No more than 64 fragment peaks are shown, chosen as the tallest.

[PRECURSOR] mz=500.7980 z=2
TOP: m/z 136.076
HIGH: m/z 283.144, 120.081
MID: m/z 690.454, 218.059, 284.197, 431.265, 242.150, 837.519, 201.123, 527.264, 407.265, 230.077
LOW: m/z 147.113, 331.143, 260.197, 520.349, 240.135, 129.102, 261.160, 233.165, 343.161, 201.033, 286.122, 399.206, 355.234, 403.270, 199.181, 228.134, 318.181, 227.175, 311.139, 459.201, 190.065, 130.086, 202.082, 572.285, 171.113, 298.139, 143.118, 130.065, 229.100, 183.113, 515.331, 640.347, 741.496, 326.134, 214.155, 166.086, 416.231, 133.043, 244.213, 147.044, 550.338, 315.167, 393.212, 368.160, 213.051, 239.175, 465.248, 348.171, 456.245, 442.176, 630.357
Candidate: YFGILFIK
P(correct): 0.99
Monoisotopic mass: 999.5793 Da; Error: +2.1 ppm; Share of listed intensity explained: 63%; Cleavages seen: 7 of 7; Protein match: Pep3/Vps18 beta-propeller domain-containing protein (EHI_040650, C4M5P4); Residues: 853-860; Stretches of unproven order: none
Labelled peaks: 147.11 y1+; 260.20 y2+; 407.27 y3+; 520.35 y4+; 690.45 y6+; 837.52 y7+; 311.14 b2+; 368.16 b3+; 129.10 y1-H2O+; 130.09 y1-NH3+; 283.14 a2+; 143.12 GI-CO internal; 171.11 GI internal; 199.18 IL-CO internal; 227.18 IL internal; 233.17 LF-CO internal; 261.16 LF internal; 284.20 GIL internal; 318.18 FGI internal; 431.27 FGIL internal; 120.08 imm(F); 136.08 imm(Y)

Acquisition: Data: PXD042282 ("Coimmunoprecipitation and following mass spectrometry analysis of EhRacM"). Sample: Entamoeba histolytica HM-1:IMSS. Recorded for this sample: strain: HM-1:IMSS; material: trophozoites; genotype: empty vector (pEhEx-HA mock); treatment: DSP crosslinking; medium: BIS medium; extract: anti-HA co-immunoprecipitation eluate. Protein digestion was performed with trypsin. Data acquired on Orbitrap Fusion Lumos.